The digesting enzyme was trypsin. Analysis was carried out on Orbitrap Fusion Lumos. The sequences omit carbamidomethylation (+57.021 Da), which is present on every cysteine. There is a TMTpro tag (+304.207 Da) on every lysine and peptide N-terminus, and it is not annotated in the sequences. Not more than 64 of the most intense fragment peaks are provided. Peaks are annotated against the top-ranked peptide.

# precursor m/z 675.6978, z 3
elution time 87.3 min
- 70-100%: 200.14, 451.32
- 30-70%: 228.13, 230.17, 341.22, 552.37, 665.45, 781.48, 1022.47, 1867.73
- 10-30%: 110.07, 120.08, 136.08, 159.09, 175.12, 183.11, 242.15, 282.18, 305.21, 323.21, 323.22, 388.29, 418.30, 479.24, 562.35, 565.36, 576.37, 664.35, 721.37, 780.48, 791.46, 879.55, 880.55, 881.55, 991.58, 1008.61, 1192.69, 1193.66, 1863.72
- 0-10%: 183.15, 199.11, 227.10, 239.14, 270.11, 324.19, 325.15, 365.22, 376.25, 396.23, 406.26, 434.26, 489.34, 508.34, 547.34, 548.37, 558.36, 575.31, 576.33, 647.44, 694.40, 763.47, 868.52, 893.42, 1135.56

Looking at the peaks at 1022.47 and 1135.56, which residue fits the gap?
Delta = 113.09; match: leucine or isoleucine (L/I) (residue mass 113.08).

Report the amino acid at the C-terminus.
The residue is lysine (K).

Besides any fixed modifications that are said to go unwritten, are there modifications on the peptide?
None.

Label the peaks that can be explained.
451.32 = y1 +K | 565.36 = y2 +N | 694.40 = y3 +E | 791.46 = y4 +P | 396.23 = y4^2+ | 434.26 = b1 +E | 664.35 = b3 +TE | 721.37 = b4 +G | 1022.47 = b6 +WD | 1135.56 = b7 +I | 406.26 = a1 | 159.09 = imm(W) | 305.21 = tag ion

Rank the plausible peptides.
ETEGWDIVPENK (almost certain)

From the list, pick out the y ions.
y1, y2, y3 and y4.